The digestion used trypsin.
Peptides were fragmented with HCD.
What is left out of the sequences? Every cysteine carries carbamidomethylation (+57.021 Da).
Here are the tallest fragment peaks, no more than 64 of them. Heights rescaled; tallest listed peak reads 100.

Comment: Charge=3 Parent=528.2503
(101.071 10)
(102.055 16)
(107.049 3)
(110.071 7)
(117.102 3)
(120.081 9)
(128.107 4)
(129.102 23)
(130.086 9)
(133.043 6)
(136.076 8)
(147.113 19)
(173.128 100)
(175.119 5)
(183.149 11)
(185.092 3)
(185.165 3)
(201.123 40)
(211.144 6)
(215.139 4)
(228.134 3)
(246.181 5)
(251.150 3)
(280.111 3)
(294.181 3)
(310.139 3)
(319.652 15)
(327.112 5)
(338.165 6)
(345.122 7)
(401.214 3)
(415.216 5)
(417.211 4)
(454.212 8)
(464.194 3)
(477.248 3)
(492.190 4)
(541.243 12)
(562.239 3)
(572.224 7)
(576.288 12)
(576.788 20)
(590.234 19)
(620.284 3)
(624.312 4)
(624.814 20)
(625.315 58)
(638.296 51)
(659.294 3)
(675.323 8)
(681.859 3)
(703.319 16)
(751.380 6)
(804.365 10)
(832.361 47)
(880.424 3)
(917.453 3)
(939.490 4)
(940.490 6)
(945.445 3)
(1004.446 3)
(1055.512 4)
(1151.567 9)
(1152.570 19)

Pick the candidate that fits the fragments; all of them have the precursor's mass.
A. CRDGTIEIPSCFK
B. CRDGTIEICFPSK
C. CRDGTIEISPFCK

Best fit: A

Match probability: 99%
Peak assignments:
147.11 y1
294.18 y2
454.21 y3
541.24 y4
638.30 y5
319.65 y5++
751.38 y6
880.42 y7
1151.57 y10
576.29 y10++
590.23 b5
703.32 b6
832.36 b7
945.45 b8
129.10 y1-H2O
130.09 y1-NH3
620.28 y5-H2O
572.22 b5-H2O
133.04 a1
562.24 a5
675.32 a6
804.37 a7
917.45 a8
327.11 int(PSC-H2O)
345.12 int(PSC)
492.19 int(PSCF)
102.06 immonium E
120.08 immonium F